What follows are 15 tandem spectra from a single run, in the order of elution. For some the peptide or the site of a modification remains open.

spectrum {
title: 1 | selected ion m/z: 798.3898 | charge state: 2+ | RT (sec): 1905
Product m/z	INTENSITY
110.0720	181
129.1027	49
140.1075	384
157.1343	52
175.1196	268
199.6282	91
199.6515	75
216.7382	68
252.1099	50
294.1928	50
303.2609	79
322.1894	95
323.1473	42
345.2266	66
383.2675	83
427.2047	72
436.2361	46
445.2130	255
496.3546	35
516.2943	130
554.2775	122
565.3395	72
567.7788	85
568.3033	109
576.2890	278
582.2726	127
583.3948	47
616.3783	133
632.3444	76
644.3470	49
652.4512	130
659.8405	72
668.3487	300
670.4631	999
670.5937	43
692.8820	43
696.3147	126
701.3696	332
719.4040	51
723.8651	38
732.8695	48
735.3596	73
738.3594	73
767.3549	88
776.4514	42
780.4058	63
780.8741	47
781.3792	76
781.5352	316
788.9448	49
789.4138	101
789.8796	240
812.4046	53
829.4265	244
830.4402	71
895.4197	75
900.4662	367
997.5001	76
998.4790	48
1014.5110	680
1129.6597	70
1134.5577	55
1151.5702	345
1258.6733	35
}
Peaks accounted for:
175.1196  y1 +R
345.2266  y3 +GL
516.2943  y5 +GN
644.3470  y6 +Q
701.3696  y7 +G
829.4265  y8 +Q
900.4662  y9 +A
1014.5110  y10 +N
1151.5702  y11 +H
576.2890  y11^2
668.3487  y12^2 +K[Propionyl]
732.8695  y13^2 +E
445.2130  b3 +MEK[Propionyl]
582.2726  b4 +H
696.3147  b5 +N
767.3549  b6 +A
895.4197  b7 +Q
812.4046  y8-NH3
567.7788  y11-NH3^2
659.8405  y12-NH3^2
723.8651  y13-H2O^2
427.2047  b3-H2O
554.2775  a4
789.8796  prec-NH3^2
252.1099  int(HN)
294.1928  int(K[Propionyl]H-CO)
322.1894  int(K[Propionyl]H)
323.1473  int(HNA)
110.0720  imm H
Potential peptides:
- MEK[Propionyl]HNAQGQGNGLR (0.90)
Molecular formula: C64H106N24O22S; Explained intensity: 56%; Backbone bonds with an ion: 11 of 13; Residues whose order the peaks leave open: G10-N11, G12-L13

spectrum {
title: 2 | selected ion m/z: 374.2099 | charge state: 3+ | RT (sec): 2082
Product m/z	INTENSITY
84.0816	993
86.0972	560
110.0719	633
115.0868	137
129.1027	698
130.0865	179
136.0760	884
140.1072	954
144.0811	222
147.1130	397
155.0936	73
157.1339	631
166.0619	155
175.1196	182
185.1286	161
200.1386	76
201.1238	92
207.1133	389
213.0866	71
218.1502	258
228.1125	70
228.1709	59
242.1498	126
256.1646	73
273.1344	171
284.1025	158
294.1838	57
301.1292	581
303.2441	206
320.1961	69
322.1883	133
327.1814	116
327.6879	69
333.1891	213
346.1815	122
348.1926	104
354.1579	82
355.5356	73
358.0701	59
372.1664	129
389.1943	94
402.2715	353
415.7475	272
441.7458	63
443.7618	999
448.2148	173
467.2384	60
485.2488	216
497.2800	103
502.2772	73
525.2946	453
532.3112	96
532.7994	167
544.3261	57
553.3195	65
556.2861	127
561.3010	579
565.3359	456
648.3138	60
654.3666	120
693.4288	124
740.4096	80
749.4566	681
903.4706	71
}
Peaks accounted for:
147.1130  y1 +K
218.1502  y2 +A
402.2715  y3 +K[Propionyl]
565.3359  y4 +Y
749.4566  y5 +K[Propionyl]
443.7618  y6^2 +H
525.2946  y7^2 +Y
372.1664  b3 +AYH
556.2861  b4 +K[Propionyl]
903.4706  b6 +YK[Propionyl]
129.1027  y1-H2O
130.0865  y1-NH3
200.1386  y2-H2O
201.1238  y2-NH3
354.1579  b3-H2O
207.1133  a2
485.2488  int(YHK[Propionyl])
532.3112  int(K[Propionyl]YK[Propionyl])
648.3138  int(YHK[Propionyl]Y)
84.0816  imm K-NH3
110.0719  imm H
136.0760  imm Y
Potential peptides:
- AYHK[Propionyl]YK[Propionyl]AK (0.90)
Molecular formula: C54H81N13O13; Explained intensity: 52%; Backbone bonds with an ion: 7 of 7; Residues whose order the peaks leave open: none

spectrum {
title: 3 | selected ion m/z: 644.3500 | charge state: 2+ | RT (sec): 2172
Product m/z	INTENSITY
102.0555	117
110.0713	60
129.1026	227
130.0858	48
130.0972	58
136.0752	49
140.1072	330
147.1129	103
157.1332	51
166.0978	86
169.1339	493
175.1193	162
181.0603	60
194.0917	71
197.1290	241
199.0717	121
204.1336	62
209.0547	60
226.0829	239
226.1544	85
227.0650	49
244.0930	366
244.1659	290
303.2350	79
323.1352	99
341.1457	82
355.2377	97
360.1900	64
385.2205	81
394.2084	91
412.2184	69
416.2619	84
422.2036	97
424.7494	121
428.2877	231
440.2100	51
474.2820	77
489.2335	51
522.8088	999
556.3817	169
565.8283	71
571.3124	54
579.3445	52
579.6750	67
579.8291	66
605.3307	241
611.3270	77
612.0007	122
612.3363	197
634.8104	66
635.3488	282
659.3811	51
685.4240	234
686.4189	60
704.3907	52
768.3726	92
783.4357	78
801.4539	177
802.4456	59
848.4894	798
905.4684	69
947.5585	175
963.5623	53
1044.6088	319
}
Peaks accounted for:
147.1129  y1 +K
244.1659  y2 +P
428.2877  y3 +K[Propionyl]
556.3817  y4 +K
685.4240  y5 +E
848.4894  y6 +Y
424.7494  y6^2
947.5585  y7 +V
474.2820  y7^2
1044.6088  y8 +P
522.8088  y8^2
579.8291  y9^2 +N
244.0930  b2 +EN
341.1457  b3 +P
440.2100  b4 +V
129.1026  y1-H2O
130.0858  y1-NH3
226.1544  y2-H2O
571.3124  y9-NH3^2
226.0829  b2-H2O
227.0650  b2-NH3
323.1352  b3-H2O
422.2036  b4-H2O
102.0555  a1
412.2184  a4
635.3488  prec-H2O^2
169.1339  int(PV-CO)
197.1290  int(PV)
360.1900  int(PVY)
489.2335  int(PVYE)
605.3307  int(YEKK[Propionyl])
801.4539  int(PVYEKK[Propionyl])
136.0752  imm Y
Potential peptides:
- ENPVYEKK[Propionyl]PK (0.85)
Molecular formula: C59H94N14O18; Explained intensity: 71%; Backbone bonds with an ion: 9 of 9; Residues whose order the peaks leave open: none

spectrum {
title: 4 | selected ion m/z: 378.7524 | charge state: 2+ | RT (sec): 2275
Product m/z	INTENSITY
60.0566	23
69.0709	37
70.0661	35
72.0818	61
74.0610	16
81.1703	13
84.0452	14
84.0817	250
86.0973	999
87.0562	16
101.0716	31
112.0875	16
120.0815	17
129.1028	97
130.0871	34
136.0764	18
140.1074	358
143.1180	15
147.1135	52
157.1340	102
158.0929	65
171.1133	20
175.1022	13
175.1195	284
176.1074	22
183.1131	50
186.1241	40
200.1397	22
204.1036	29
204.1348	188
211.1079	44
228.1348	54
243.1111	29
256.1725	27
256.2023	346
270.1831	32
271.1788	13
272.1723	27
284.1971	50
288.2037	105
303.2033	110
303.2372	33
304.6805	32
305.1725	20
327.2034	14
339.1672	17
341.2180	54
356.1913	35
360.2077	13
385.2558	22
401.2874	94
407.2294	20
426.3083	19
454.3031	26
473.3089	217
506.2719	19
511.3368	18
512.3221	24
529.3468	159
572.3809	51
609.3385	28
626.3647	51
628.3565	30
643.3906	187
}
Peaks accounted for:
147.1135  y1 +K
204.1348  y2 +G
303.2033  y3 +V
473.3089  y5 +GI
572.3809  y6 +V
284.1971  b2 +K[Propionyl]V
341.2180  b3 +G
454.3031  b4 +I
129.1028  y1-H2O
130.0871  y1-NH3
186.1241  y2-H2O
157.1340  a1
256.2023  a2
426.3083  a4
143.1180  int(GI-CO)
171.1133  int(GI)
270.1831  int(VGI)
327.2034  int(GIVG)
72.0818  imm V
84.0817  imm K-NH3
86.0973  imm L/I
Potential peptides:
- K[Propionyl]VGIVGK (0.90)
Molecular formula: C35H65N9O9; Explained intensity: 56%; Backbone bonds with an ion: 6 of 6; Residues whose order the peaks leave open: none

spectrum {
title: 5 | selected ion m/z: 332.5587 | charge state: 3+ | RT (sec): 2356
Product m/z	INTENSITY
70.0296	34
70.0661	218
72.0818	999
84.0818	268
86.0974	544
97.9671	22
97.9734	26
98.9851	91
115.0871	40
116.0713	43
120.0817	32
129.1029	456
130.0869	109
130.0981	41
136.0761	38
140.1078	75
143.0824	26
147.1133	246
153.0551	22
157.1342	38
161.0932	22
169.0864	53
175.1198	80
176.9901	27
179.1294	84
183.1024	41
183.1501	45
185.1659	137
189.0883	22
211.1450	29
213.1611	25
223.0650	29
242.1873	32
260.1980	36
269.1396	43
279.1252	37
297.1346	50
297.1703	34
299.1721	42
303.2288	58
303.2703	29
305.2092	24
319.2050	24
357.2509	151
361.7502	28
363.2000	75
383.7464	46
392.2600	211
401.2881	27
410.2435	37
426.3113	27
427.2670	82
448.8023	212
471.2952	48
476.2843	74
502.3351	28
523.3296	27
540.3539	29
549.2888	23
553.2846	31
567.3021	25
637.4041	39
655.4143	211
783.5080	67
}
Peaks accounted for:
147.1133  y1 +K
260.1980  y2 +L
357.2509  y3 +P
179.1294  y3^2
471.2952  y4 +N
655.4143  y5 +K[Propionyl]
783.5080  y6 +K
392.2600  y6^2
448.8023  y7^2 +L
213.1611  b2 +VL
129.1029  y1-H2O
130.0869  y1-NH3
242.1873  y2-H2O
383.7464  y6-NH3^2
185.1659  a2
183.1501  int(PL-CO)
211.1450  int(PL)
299.1721  int(K[Propionyl]N)
426.3113  int(LKK[Propionyl])
427.2670  int(KK[Propionyl]N)
540.3539  int(LKK[Propionyl]N)
70.0661  imm P
72.0818  imm V
84.0818  imm K-NH3
86.0974  imm L/I
Potential peptides:
- VLKK[Propionyl]NPLK (0.90)
Molecular formula: C47H86N12O11; Explained intensity: 74%; Backbone bonds with an ion: 7 of 7; Residues whose order the peaks leave open: none

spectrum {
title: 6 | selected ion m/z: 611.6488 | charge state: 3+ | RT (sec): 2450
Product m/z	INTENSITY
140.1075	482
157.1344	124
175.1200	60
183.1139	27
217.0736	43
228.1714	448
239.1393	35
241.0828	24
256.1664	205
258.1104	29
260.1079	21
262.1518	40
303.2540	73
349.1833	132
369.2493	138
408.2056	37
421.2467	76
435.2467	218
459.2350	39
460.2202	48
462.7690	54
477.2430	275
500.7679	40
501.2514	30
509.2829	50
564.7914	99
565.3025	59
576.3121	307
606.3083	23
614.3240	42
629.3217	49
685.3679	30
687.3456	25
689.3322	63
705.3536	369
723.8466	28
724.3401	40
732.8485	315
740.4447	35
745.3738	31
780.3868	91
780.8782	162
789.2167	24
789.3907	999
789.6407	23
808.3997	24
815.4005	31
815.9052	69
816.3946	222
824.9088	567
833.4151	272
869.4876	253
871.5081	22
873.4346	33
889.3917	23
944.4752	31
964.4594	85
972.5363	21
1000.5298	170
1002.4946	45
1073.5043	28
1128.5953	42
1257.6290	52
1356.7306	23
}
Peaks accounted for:
175.1200  y1 +R
262.1518  y2 +S
349.1833  y3 +S
477.2430  y4 +Q
576.3121  y5 +V
705.3536  y6 +E
833.4151  y7 +Q
964.4594  y8 +M
689.3322  y11^2 +RQE
732.8485  y12^2 +S
789.3907  y13^2 +L
824.9088  y14^2 +A
256.1664  b2 +K[Propionyl]A
369.2493  b3 +L
740.4447  b6 +SRQ
869.4876  b7 +E
435.2467  b7^2
1000.5298  b8 +M
500.7679  b8^2
1128.5953  b9 +Q
564.7914  b9^2
1257.6290  b10 +E
629.3217  b10^2
459.2350  y4-H2O
460.2202  y4-NH3
687.3456  y6-H2O
815.4005  y7-H2O
816.3946  y7-NH3
408.2056  y7-H2O^2
723.8466  y12-H2O^2
724.3401  y12-NH3^2
780.3868  y13-H2O^2
780.8782  y13-NH3^2
815.9052  y14-H2O^2
239.1393  b2-NH3
157.1344  a1
228.1714  a2
972.5363  a8
258.1104  int(QE)
260.1079  int(MQ)
Potential peptides:
- K[Propionyl]ALSRQEMQEVQSSR (0.85)
Molecular formula: C74H129N25O27S; Explained intensity: 83%; Backbone bonds with an ion: 13 of 14; Residues whose order the peaks leave open: R5-Q6

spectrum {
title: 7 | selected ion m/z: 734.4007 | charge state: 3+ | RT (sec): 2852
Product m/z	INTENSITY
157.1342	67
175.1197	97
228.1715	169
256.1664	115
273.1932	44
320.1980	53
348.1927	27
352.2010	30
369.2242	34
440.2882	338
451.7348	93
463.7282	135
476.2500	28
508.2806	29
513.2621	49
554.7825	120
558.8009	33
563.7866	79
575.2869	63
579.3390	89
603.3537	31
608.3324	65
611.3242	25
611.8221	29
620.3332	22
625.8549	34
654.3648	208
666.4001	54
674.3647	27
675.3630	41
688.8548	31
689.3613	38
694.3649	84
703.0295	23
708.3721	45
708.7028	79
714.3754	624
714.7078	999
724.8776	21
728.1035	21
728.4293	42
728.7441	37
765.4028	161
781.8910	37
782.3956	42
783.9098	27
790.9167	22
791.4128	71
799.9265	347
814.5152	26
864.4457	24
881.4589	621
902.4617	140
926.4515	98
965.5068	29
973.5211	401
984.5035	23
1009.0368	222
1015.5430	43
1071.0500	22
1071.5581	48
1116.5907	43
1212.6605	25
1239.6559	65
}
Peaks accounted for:
175.1197  y1 +R
369.2242  y3 +PP
666.4001  y6 +PVT
625.8549  y12^2
654.3648  y13^2 +G
799.9265  y15^2 +QY
881.4589  y16^2 +Y
973.5211  y17^2 +K[Propionyl]
1009.0368  y18^2 +A
256.1664  b2 +K[Propionyl]A
440.2882  b3 +K[Propionyl]
603.3537  b4 +Y
476.2500  b7^2 +QYG
352.2010  y3-NH3
790.9167  y15-H2O^2
791.4128  y15-NH3^2
157.1342  a1
228.1715  a2
320.1980  int(K[Propionyl]Y-CO)
348.1927  int(K[Propionyl]Y)
Potential peptides:
- K[Propionyl]AK[Propionyl]YQYGGLNSGRPVTPPR (0.90)
Molecular formula: C99H157N29O28; Explained intensity: 44%; Backbone bonds with an ion: 9 of 18; Residues whose order the peaks leave open: Q5-Y6, G8-R13, P14-T16

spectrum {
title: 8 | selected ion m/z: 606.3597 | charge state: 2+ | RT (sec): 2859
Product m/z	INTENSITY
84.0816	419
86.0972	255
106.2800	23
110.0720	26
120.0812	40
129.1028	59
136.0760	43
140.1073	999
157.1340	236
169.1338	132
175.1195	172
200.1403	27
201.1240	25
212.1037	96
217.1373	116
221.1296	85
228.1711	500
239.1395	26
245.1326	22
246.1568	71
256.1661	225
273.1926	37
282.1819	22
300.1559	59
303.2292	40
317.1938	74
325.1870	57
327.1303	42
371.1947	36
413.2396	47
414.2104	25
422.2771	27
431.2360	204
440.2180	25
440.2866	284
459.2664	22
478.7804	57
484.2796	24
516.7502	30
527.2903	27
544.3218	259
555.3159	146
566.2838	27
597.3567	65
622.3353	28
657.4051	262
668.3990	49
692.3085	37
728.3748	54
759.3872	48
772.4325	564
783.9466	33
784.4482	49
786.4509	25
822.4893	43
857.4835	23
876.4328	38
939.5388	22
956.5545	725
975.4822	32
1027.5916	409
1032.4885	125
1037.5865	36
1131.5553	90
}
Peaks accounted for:
175.1195  y1 +R
246.1568  y2 +A
317.1938  y3 +A
431.2360  y4 +N
544.3218  y5 +I
657.4051  y6 +I
772.4325  y7 +D
956.5545  y8 +K[Propionyl]
478.7804  y8^2
1027.5916  y9 +A
256.1661  b2 +K[Propionyl]A
440.2866  b3 +K[Propionyl]
555.3159  b4 +D
668.3990  b5 +I
414.2104  y4-NH3
527.2903  y5-NH3
239.1395  b2-NH3
422.2771  b3-H2O
157.1340  a1
228.1711  a2
597.3567  prec-H2O^2
300.1559  int(K[Propionyl]D)
371.1947  int(AK[Propionyl]D)
413.2396  int(K[Propionyl]DI)
484.2796  int(AK[Propionyl]DI)
86.0972  imm L/I
Potential peptides:
- K[Propionyl]AK[Propionyl]DIINAAR (0.85)
- [Propionyl]-KAK[Propionyl]DIINAAR (0.05)
Molecular formula: C53H94N16O16; Explained intensity: 61%; Backbone bonds with an ion: 9 of 9; Residues whose order the peaks leave open: none

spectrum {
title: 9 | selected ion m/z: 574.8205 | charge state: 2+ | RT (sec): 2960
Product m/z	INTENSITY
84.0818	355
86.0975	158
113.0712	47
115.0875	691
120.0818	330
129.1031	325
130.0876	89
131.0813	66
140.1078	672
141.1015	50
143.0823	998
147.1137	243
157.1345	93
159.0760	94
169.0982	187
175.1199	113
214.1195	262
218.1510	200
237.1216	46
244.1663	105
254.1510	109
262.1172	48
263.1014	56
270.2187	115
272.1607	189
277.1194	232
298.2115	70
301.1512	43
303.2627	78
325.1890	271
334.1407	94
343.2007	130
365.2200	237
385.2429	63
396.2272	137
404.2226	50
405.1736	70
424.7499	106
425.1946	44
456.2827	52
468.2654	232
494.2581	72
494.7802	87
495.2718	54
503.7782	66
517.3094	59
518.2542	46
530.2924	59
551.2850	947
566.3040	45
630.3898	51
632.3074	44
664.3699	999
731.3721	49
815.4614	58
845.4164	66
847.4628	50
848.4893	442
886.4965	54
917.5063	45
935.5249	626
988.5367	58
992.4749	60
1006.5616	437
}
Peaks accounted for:
147.1137  y1 +K
218.1510  y2 +A
365.2200  y3 +F
494.2581  y4 +E
551.2850  y5 +G
664.3699  y6 +L
848.4893  y7 +K[Propionyl]
424.7499  y7^2
935.5249  y8 +S
468.2654  y8^2
1006.5616  y9 +A
143.0823  b2 +AA
214.1195  b3 +A
301.1512  b4 +S
129.1031  y1-H2O
130.0876  y1-NH3
917.5063  y8-H2O
494.7802  y9-H2O^2
495.2718  y9-NH3^2
530.2924  y10-H2O^2
115.0875  a2
566.3040  prec-NH3^2
131.0813  int(AS-CO)
159.0760  int(AS)
244.1663  int(SK[Propionyl]-CO)
254.1510  int(SK[Propionyl]-H2O)
270.2187  int(K[Propionyl]L-CO)
272.1607  int(SK[Propionyl])
277.1194  int(EF)
298.2115  int(K[Propionyl]L)
325.1890  int(ASK[Propionyl]-H2O)
334.1407  int(GEF)
343.2007  int(ASK[Propionyl])
456.2827  int(ASK[Propionyl]L)
84.0818  imm K-NH3
86.0975  imm L/I
120.0818  imm F
Potential peptides:
- AAASK[Propionyl]LGEFAK (0.90)
Molecular formula: C52H85N13O16; Explained intensity: 80%; Backbone bonds with an ion: 9 of 10; Residues whose order the peaks leave open: none

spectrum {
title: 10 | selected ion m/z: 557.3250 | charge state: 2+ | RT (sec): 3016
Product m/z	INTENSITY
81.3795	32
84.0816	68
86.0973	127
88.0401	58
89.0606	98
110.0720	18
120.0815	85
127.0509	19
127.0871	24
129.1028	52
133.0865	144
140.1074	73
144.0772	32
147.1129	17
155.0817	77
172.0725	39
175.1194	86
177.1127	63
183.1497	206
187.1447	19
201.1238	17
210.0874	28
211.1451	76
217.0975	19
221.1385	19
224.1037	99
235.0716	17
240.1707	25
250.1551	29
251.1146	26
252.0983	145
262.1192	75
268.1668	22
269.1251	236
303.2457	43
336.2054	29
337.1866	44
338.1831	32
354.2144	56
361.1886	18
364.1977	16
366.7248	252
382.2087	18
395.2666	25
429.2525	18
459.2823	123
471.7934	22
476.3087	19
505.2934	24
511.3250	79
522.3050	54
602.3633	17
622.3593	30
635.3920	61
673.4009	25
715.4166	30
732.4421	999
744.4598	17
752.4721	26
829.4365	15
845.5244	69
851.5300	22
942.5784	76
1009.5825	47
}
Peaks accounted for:
175.1194  y1 +R
338.1831  y2 +Y
522.3050  y3 +K[Propionyl]
635.3920  y4 +L
732.4421  y5 +P
366.7248  y5^2
845.5244  y6 +L
942.5784  y7 +P
471.7934  y7^2
172.0725  b2 +NG
269.1251  b3 +P
382.2087  b4 +L
715.4166  y5-NH3
251.1146  b3-H2O
252.0983  b3-NH3
364.1977  b4-H2O
144.0772  a2
354.2144  a4
127.0871  int(GP-CO)
155.0817  int(GP)
183.1497  int(PL-CO)
211.1451  int(PL)
268.1668  int(GPL)
395.2666  int(PLK[Propionyl])
86.0973  imm L/I
Potential peptides:
- NGPLPLK[Propionyl]YR (0.90)
Molecular formula: C52H84N14O13; Explained intensity: 63%; Backbone bonds with an ion: 7 of 8; Residues whose order the peaks leave open: N1-G2

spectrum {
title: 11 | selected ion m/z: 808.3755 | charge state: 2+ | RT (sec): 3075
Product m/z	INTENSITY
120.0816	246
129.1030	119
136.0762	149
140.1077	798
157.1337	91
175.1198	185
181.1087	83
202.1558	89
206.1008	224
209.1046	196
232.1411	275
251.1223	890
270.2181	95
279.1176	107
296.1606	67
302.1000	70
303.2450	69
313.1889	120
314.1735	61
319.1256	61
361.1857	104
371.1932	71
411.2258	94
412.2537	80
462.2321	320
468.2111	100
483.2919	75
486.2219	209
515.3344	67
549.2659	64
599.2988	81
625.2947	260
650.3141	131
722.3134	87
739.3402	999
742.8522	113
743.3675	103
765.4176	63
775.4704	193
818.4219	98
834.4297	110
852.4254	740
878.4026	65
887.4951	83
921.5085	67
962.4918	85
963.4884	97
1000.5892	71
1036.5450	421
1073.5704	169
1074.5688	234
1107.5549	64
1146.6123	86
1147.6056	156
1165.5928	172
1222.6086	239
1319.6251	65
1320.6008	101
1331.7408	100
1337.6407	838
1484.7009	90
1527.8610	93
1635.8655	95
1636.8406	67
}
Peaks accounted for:
175.1198  y1 +R
232.1411  y2 +G
361.1857  y3 +E
462.2321  y4 +T
625.2947  y5 +Y
739.3402  y6 +N
852.4254  y7 +I
1337.6407  y11
1484.7009  y12 +F
742.8522  y12^2
279.1176  b2 +MF
722.3134  y6-NH3
963.4884  y8-NH3
1319.6251  y11-H2O
251.1223  a2
120.0816  imm F
136.0762  imm Y
Potential peptides:
- MFNGE[Carbamidomethyl]KINYTEGR (0.20)
- MFNGEK[Carbamidomethyl]INYTEGR (0.15)

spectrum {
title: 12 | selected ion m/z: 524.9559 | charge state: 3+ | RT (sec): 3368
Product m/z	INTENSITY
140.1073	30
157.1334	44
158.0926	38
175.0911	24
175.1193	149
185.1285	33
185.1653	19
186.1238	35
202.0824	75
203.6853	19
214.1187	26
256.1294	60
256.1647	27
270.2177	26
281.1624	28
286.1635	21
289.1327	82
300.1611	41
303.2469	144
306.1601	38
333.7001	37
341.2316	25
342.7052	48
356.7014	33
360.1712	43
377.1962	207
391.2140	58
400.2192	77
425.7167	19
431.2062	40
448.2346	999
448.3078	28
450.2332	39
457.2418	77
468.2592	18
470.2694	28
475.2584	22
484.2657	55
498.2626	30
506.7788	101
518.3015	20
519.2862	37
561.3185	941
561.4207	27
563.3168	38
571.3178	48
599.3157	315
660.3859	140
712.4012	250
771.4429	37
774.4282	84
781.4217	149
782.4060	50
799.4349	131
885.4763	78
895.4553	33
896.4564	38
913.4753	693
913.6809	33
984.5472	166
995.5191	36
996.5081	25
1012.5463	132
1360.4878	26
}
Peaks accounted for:
175.1193  y1 +R
306.1601  y2 +M
377.1962  y3 +A
448.2346  y4 +A
561.3185  y5 +L
281.1624  y5^2
660.3859  y6 +V
774.4282  y7 +N
185.1285  b1 +[Propionyl]-K
341.2316  b2 +R
470.2694  b3 +E
599.3157  b4 +E
300.1611  b4^2
712.4012  b5 +L
356.7014  b5^2
799.4349  b6 +S
400.2192  b6^2
913.4753  b7 +N
457.2418  b7^2
1012.5463  b8 +V
506.7788  b8^2
563.3168  b9^2 +L
158.0926  y1-NH3
289.1327  y2-NH3
360.1712  y3-NH3
431.2062  y4-NH3
781.4217  b6-H2O
782.4060  b6-NH3
391.2140  b6-H2O^2
895.4553  b7-H2O
896.4564  b7-NH3
995.5191  b8-NH3
498.2626  b8-NH3^2
157.1334  a1
571.3178  a4
885.4763  a7
984.5472  a8
519.2862  prec-NH3^3
186.1238  int(NV-CO)
202.0824  int(SN)
214.1187  int(NV)
256.1647  int(LAA)
Potential peptides:
- [Propionyl]-KREELSNVLAAMR (0.65)
- K[Propionyl]REELSNVLAAMR (0.25)

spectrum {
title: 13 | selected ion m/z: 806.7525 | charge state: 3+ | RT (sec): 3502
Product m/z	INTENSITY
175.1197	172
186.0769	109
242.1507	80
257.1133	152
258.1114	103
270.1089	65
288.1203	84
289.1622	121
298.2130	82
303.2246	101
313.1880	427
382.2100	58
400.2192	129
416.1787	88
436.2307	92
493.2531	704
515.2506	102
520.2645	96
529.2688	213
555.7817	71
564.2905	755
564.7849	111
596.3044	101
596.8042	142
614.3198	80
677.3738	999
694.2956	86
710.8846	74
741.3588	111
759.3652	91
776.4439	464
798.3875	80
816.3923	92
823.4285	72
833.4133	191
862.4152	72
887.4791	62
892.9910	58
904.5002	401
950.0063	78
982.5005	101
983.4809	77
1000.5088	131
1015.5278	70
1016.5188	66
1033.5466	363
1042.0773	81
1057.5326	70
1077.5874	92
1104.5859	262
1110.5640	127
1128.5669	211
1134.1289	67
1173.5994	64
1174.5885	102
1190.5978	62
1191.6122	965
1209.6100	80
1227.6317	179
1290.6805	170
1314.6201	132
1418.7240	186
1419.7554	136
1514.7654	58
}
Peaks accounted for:
175.1197  y1 +R
289.1622  y2 +N
436.2307  y3 +F
493.2531  y4 +G
564.2905  y5 +A
677.3738  y6 +I
776.4439  y7 +V
904.5002  y8 +Q
1033.5466  y9 +E
1104.5859  y10 +A
1191.6122  y11 +S
596.3044  y11^2
1290.6805  y12 +V
313.1880  b3 +AGK[Propionyl]
400.2192  b4 +S
759.3652  b9
816.3923  b10 +G
1000.5088  b11 +K[Propionyl]
1057.5326  b12 +G
529.2688  b12^2
1128.5669  b13 +A
564.7849  b13^2
1227.6317  b14 +V
614.3198  b14^2
1514.7654  b17 +SAE
887.4791  y8-NH3
1015.5278  y9-H2O
1016.5188  y9-NH3
1173.5994  y11-H2O
1174.5885  y11-NH3
382.2100  b4-H2O
741.3588  b9-H2O
982.5005  b11-H2O
983.4809  b11-NH3
520.2645  b12-H2O^2
1110.5640  b13-H2O
555.7817  b13-H2O^2
1209.6100  b14-H2O
242.1507  int(GK[Propionyl])
258.1114  int(EQ)
270.1089  int(SAE-H2O)
288.1203  int(SAE)
416.1787  int(SAEQ)
596.8042  y11^2 isotope
Potential peptides:
- AGK[Propionyl]SSGSGAGK[Propionyl]GAVSAEQVIAGFNR (0.85)
Molecular formula: C102H168N32O36; Explained intensity: 82%; Backbone bonds with an ion: 18 of 24; Residues whose order the peaks leave open: A1-K3, S5-A9

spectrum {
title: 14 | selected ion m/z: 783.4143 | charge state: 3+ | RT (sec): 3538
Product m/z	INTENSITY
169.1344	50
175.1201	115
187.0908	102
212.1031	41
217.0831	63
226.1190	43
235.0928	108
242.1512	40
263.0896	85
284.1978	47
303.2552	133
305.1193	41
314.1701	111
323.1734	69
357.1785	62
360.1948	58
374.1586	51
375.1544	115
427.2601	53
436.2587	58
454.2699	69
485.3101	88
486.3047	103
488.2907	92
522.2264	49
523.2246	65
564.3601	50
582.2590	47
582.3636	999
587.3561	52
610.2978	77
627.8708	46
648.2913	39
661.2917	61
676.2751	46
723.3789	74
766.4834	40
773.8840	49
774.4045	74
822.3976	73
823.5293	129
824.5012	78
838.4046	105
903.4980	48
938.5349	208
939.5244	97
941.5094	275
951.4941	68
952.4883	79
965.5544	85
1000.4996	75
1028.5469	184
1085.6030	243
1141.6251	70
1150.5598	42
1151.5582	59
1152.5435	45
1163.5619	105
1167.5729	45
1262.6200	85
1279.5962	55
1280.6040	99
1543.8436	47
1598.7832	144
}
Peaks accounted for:
485.3101  y4
582.3636  y5 +P
766.4834  y6 +K[Propionyl]
938.5349  y8 +DG
1085.6030  y9 +F
263.0896  b2 +MM
676.2751  b6
1000.4996  b9 +KPV
1163.5619  b10 +Y
235.0928  a2
648.2913  a6
323.1734  int(PPQ)
357.1785  int(DGK[Propionyl])
360.1948  int(PVY)
436.2587  int(GK[Propionyl]PP)
488.2907  int(KPVY)
Potential peptides:
- MMENGIKPVYVFDGK[Propionyl]PPQLK picked at isotope +1 (0.90)
Molecular formula: C108H171N25O29S2; Explained intensity: 39%; Backbone bonds with an ion: 9 of 19; Residues whose order the peaks leave open: E3-I6, K7-V9, D13-G14, P17-K20

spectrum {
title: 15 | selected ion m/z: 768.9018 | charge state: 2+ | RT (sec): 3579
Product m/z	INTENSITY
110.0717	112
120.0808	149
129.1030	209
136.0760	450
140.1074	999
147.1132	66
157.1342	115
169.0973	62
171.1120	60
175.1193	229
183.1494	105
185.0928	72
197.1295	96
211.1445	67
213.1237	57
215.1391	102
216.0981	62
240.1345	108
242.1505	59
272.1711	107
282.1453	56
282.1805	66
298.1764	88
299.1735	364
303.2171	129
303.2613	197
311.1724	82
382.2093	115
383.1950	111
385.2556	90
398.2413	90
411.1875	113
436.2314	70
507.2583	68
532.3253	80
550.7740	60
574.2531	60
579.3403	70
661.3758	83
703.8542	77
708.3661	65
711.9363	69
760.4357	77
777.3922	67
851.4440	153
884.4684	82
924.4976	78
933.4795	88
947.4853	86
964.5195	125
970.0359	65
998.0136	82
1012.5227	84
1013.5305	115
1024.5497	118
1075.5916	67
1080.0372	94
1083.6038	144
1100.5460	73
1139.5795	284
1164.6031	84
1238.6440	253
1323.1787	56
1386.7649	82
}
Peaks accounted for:
175.1193  y1 +R
385.2556  y3 +PL
532.3253  y4 +F
661.3758  y5 +E
760.4357  y6 +V
1024.5497  y8 +TY
1139.5795  y9 +D
1238.6440  y10 +V
299.1735  b2 +NK[Propionyl]
398.2413  b3 +V
282.1453  b2-NH3
120.0808  imm F
136.0760  imm Y
Potential peptides:
- NK[Propionyl]VDTYVEFPLR (0.90)
Molecular formula: C71H109N17O21; Explained intensity: 30%; Backbone bonds with an ion: 8 of 11; Residues whose order the peaks leave open: N1-K2, T5-Y6, P10-L11

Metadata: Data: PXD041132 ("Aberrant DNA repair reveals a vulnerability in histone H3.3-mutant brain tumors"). Source species: Homo sapiens. Conditions of this sample: strain: U2OS; material: cells (histone gel bands from total extract). Protease used: trypsin. Mass spectrometer Q Exactive HF, fragmentation HCD.